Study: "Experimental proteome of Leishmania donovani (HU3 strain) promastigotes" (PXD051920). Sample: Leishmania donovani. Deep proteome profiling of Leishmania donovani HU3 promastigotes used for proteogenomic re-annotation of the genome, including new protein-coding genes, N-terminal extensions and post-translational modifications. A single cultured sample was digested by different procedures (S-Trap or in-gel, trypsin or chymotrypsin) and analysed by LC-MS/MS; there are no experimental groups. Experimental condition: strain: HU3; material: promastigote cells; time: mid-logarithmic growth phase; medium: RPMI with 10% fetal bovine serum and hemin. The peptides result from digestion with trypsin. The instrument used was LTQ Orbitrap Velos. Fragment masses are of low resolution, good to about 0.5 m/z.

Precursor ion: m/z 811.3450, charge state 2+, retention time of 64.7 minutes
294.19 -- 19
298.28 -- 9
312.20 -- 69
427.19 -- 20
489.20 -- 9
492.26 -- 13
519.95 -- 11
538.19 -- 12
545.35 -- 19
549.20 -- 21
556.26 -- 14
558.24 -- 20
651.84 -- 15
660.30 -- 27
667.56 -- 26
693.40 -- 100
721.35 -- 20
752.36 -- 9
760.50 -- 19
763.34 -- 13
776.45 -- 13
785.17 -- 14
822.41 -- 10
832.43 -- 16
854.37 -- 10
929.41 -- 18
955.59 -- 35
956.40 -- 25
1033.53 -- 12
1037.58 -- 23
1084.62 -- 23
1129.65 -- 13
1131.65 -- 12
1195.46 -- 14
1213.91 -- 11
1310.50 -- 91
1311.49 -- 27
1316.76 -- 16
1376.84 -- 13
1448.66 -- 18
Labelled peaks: 693.40 [y5]; 1310.50 [b11]; 312.20 [y2]; 955.59 [y7]; 1311.49 [b11 isotope]; 956.40 [y7 isotope]; 1084.62 [y8]; 427.19 [y3]; 294.19 [y2-H2O]; 929.41 [b8]; 1195.46 [b10]; 556.26 [y4]; 538.19 [b5]
Likeliest peptide: MGDSFEYVHEN[Deamidated]HR (0.99)
Modified residues: deamidation on N11
Formula: C69H96N20O24S
Calculated monoisotopic mass: 1620.6627 Da
Mass error: +7.9 ppm
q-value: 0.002
Measured neutral mass: 1620.675 Da